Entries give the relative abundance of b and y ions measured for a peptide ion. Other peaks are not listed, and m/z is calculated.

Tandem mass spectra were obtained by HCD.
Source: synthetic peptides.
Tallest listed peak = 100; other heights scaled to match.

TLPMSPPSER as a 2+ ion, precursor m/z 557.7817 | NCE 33
175.119 (10) <y1>
215.139 (32) <b2>
293.153 (11) <y5++>
312.192 (1) <b3>
336.669 (3) <y6++>
450.716 (96) <y8++>
488.246 (11) <y4>
507.258 (1) <y9++>
585.299 (60) <y5>
672.331 (100) <y6>
803.372 (31) <y7>
900.424 (66) <y8>

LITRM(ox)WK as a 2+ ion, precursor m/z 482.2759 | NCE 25
147.113 (26) <y1>
227.175 (26) <b2>
328.223 (2) <b3>
333.192 (7) <y2>
369.192 (17) <y5++>
409.223 (2) <b6++>
425.734 (27) <y6++>
480.228 (3) <y3>
484.324 (6) <b4>
631.360 (10) <b5>
636.329 (6) <y4>
737.376 (100) <y5>
817.439 (28) <b6>
850.460 (12) <y6>

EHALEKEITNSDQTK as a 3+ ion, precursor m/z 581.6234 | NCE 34
147.113 (15) <y1>
248.160 (19) <y2>
267.109 (72) <b2>
338.146 (33) <b3>
354.687 (7) <b6++>
376.219 (15) <y3>
419.209 (6) <b7++>
451.230 (14) <b4>
475.751 (3) <b8++>
491.246 (15) <y4>
578.278 (41) <y5>
580.273 (17) <b5>
582.299 (21) <y10++>
583.296 (3) <b10++>
646.820 (9) <y11++>
692.321 (53) <y6>
703.362 (10) <y12++>
708.367 (6) <b6>
738.881 (35) <y13++>
793.369 (100) <y7>
837.410 (10) <b7>
906.453 (34) <y8>
950.494 (1) <b8>
1035.495 (23) <y9>
1163.590 (6) <y10>
1292.633 (2) <y11>

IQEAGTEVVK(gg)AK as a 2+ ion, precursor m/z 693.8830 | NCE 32
147.113 (5) <y1>
218.150 (11) <y2>
242.150 (78) <b2>
371.193 (33) <b3>
442.230 (4) <b4>
460.288 (52) <y3>
473.272 (1) <y8++>
499.251 (1) <b5>
508.790 (1) <y9++>
559.356 (39) <y4>
600.299 (1) <b6>
637.341 (3) <y11++>
658.425 (26) <y5>
729.341 (2) <b7>
787.467 (23) <y6>
828.410 (1) <b8>
888.515 (18) <y7>
945.536 (65) <y8>
1016.573 (58) <y9>
1145.616 (100) <y10>
1273.675 (3) <y11>

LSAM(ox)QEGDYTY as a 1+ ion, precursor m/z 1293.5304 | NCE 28
201.123 (1) <b2>
272.160 (9) <b3>
283.129 (5) <y2>
419.196 (44) <b4>
446.192 (3) <y3>
547.254 (43) <b5>
618.241 (3) <y5>
676.297 (68) <b6>
733.319 (16) <b7>
747.283 (21) <y6>
848.345 (100) <b8>
875.342 (31) <y7>
1011.409 (53) <b9>
1022.377 (15) <y8>
1093.414 (10) <y9>
1112.456 (29) <b10>
1180.446 (2) <y10>

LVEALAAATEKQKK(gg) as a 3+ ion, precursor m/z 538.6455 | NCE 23
213.160 (17) <b2>
261.156 (1) <y1>
342.202 (3) <b3>
413.239 (2) <b4>
509.288 (2) <y8++>
544.807 (7) <y9++>
601.349 (7) <y10++>
636.867 (15) <y11++>
701.388 (100) <y12++>
750.923 (12) <y13++>

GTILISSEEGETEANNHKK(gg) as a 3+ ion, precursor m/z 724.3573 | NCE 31
159.076 (4) <b2>
261.156 (24) <y1>
272.160 (21) <b3>
385.245 (30) <b4>
389.251 (8) <y2>
498.329 (4) <b5>
526.310 (9) <y3>
621.297 (12) <y10++>
640.353 (5) <y4>
685.818 (11) <y11++>
750.340 (14) <y12++>
754.395 (6) <y5>
793.856 (32) <y13++>
825.433 (10) <y6>
837.372 (100) <y14++>
893.914 (75) <y15++>
950.456 (37) <y16++>
954.475 (6) <y7>
1006.998 (4) <y17++>
1055.523 (18) <y8>
1241.587 (12) <y10>

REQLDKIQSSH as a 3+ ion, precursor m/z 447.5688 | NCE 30
156.077 (78) <y1>
207.608 (2) <b3++>
229.603 (2) <y4++>
243.109 (19) <y2>
286.151 (18) <b2>
321.664 (2) <b5++>
330.141 (35) <y3>
350.193 (22) <y6++>
385.711 (3) <b6++>
407.706 (4) <y7++>
414.210 (40) <b3>
442.253 (39) <b7++>
458.199 (37) <y4>
464.248 (2) <y8++>
506.283 (5) <b8++>
527.294 (33) <b4>
549.799 (4) <b9++>
571.283 (39) <y5>
593.315 (7) <b10++>
642.321 (100) <b5>
699.378 (8) <y6>
770.416 (46) <b6>
814.405 (7) <y7>
883.500 (2) <b7>

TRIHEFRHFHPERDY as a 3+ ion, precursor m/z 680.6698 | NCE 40
182.081 (22) <y1>
186.124 (4) <b3++>
254.653 (3) <b4++>
258.156 (28) <b2>
297.108 (5) <y2>
319.174 (9) <b5++>
371.240 (6) <b3>
408.685 (4) <y6++>
453.209 (26) <y3>
470.759 (18) <b7++>
508.299 (26) <b4>
539.289 (12) <b8++>
612.823 (13) <b9++>
628.800 (4) <y9++>
637.342 (36) <b5>
679.305 (100) <y5>
681.352 (55) <b10++>
702.334 (21) <y10++>
766.855 (8) <y11++>
784.410 (10) <b6>
794.400 (15) <b12++>
816.363 (30) <y6>
835.385 (13) <y12++>
891.927 (14) <y13++>
940.511 (5) <b7>
963.432 (23) <y7>
1100.491 (17) <y8>

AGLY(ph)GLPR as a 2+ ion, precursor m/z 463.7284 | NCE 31
129.066 (5) <b2>
175.119 (6) <y1>
242.150 (6) <b3>
272.172 (34) <y2>
385.256 (5) <y3>
399.699 (48) <y6++>
428.210 (24) <y7++>
442.277 (52) <y4>
485.180 (3) <b4>
542.201 (2) <b5>
685.307 (100) <y5>
798.391 (12) <y6>
855.412 (9) <y7>